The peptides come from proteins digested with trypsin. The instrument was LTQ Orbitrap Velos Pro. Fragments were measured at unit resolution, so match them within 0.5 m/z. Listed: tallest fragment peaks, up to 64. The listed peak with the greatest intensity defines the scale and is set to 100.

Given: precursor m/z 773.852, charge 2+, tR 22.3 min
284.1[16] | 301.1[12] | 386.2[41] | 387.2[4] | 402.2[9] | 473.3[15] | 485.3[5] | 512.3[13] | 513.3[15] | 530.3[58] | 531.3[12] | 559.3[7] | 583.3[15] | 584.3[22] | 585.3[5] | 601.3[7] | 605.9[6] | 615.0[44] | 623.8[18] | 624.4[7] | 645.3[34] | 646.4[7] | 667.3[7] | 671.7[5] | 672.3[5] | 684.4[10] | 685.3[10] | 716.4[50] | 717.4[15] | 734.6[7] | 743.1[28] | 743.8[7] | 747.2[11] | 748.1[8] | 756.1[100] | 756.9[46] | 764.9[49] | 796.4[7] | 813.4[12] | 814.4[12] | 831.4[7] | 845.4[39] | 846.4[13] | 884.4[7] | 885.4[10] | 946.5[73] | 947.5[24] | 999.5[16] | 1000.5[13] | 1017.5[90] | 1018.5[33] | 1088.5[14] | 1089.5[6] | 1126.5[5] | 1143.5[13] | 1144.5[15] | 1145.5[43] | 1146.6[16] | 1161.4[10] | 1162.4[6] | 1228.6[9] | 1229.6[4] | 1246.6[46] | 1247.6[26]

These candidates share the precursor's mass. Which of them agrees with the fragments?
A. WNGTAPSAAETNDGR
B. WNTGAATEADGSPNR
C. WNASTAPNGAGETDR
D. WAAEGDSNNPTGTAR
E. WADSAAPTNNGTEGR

B, peptide WNTGAATEADGSPNR. Matched ions (b and y): 6 for A, 17 for B, 4 for C, 6 for D and 4 for E.

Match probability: 99%
What each peak is: 284.1 = b2-NH3, 301.1 = b2, 386.2 = y3, 387.2 = y3 iso1, 402.2 = b3, 473.3 = y4, 512.3 = b5-H2O or y5-H2O, 513.3 = b5-NH3 or y5-NH3, 530.3 = y5, 531.3 = y5 iso1, 583.3 = b6-H2O, 584.3 = b6-NH3, 585.3 = b6-NH3 iso1, 601.3 = b6, 623.8 = y13 2+, 645.3 = y6, 646.4 = y6 iso1, 684.4 = b7-H2O, 685.3 = b7-NH3, 716.4 = y7, 717.4 = y7 iso1, 764.9 = parent-H2O 2+, 813.4 = b8-H2O, 814.4 = b8-NH3, 831.4 = b8, 845.4 = y8, 846.4 = y8 iso1, 884.4 = b9-H2O, 885.4 = b9-NH3, 946.5 = y9, 947.5 = y9 iso1, 999.5 = b10-H2O or y10-H2O, 1017.5 = y10, 1018.5 = y10 iso1, 1088.5 = y11, 1089.5 = y11 iso1, 1143.5 = b12-H2O, 1144.5 = b12-NH3, 1145.5 = y12, 1146.6 = y12 iso1, 1161.4 = b12, 1162.4 = b12 iso1, 1228.6 = y13-H2O, 1246.6 = y13, 1247.6 = y13 iso1